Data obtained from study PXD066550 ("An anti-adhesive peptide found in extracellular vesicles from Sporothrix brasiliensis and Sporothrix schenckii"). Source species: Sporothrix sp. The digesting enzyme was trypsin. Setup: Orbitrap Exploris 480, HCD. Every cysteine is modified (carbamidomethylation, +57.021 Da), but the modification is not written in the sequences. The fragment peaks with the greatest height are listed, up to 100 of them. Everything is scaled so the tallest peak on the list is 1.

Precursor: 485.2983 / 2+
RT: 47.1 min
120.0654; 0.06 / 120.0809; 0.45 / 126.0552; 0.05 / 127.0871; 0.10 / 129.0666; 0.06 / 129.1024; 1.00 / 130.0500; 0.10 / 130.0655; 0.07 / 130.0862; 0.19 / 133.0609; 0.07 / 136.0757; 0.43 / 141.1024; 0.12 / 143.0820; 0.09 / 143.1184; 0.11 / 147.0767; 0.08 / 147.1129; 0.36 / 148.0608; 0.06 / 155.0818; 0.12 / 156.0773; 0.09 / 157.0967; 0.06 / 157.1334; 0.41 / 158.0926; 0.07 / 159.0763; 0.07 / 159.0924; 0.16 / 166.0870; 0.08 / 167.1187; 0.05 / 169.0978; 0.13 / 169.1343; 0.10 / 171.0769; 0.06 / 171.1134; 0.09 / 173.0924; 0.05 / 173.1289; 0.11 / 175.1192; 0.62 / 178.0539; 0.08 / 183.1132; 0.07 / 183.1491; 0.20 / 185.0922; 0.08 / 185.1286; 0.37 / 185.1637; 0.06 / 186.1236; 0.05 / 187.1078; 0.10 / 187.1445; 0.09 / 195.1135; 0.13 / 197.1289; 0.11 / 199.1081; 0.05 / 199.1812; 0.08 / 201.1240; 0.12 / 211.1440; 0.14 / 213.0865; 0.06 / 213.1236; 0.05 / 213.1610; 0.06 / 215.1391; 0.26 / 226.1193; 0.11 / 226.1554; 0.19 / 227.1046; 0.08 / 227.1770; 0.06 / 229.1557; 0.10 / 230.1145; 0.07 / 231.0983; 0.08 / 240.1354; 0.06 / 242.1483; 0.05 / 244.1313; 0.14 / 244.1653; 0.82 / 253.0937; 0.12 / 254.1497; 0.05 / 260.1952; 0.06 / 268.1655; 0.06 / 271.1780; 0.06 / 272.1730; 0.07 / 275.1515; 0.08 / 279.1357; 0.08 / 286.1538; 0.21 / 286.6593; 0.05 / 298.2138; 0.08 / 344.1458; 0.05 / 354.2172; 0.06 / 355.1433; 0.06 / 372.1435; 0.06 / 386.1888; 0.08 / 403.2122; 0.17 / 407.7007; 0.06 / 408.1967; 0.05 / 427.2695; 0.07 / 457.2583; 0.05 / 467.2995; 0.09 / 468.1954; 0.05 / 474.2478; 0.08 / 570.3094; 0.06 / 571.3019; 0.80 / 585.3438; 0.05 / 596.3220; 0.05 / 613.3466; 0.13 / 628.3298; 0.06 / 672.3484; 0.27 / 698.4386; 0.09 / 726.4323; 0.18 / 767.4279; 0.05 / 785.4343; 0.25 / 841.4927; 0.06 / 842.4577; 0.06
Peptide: KGAGLWIPK
Estimated probability: 0.99
Modified residues: none
Theoretical neutral mass: 968.5807 Da
Share of listed intensity explained: 26%
Observed mass: 968.582 Da
Order not shown by the fragments: A3-L5
Ion assignments:
  147.1129 y1
  244.1653 y2
  841.4927 y8
  186.1236 b2
  427.2695 b5
  613.3466 b6
  726.4323 b7
  129.1024 y1-H2O
  130.0862 y1-NH3
  226.1554 y2-H2O
  169.0978 b2-NH3
  240.1354 b3-NH3
  596.3220 b6-NH3
  698.4386 a7
  159.0924 W immonium